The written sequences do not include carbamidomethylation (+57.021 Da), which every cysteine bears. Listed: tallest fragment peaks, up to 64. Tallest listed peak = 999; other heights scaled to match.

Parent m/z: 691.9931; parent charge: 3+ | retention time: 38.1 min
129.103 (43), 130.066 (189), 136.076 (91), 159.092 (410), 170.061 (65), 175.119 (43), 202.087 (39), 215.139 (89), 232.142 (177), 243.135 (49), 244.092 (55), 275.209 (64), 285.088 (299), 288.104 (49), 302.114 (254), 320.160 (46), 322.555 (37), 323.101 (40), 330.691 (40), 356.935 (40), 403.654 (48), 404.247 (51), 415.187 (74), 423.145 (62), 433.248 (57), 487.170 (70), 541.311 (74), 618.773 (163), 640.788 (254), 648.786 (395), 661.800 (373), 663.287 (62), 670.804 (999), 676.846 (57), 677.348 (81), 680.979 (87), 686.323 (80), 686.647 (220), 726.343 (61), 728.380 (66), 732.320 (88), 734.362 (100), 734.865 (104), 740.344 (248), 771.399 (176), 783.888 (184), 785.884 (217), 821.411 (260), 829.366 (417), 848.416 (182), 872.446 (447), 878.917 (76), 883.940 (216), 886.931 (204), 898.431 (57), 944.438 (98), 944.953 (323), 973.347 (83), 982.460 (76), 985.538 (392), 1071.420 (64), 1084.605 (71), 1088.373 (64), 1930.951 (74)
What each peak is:
- 129.10: y1-18
- 159.09: W immonium
- 275.21: y2
- 302.11: b2
- 404.25: y3
- 541.31: y4
- 686.32: parent-17^3
- 728.38: y12^2
- 771.40: y6
- 785.88: y13^2
- 821.41: y14^2
- 872.45: y7
- 886.93: y15^2
- 944.44: y16^2
- 973.35: b8-17
- 985.54: y8
- 1071.42: b9-18
- 1084.61: y9
Hits:
1. WDMADNEQVLTTEHEKK - 0.99
Mods: none; Elemental formula: C88H136N24O32S; Precursor error: +4.9 ppm; Intensity explained: 32%; Protein's organism: Homo sapiens; Measured neutral mass: 2072.957 Da; Residues whose order the peaks leave open: N6-Q8, T12-E13

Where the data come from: The sample material stems from Homo sapiens. Enzymatic digestion was performed using trypsin. Fragmentation was done with HCD.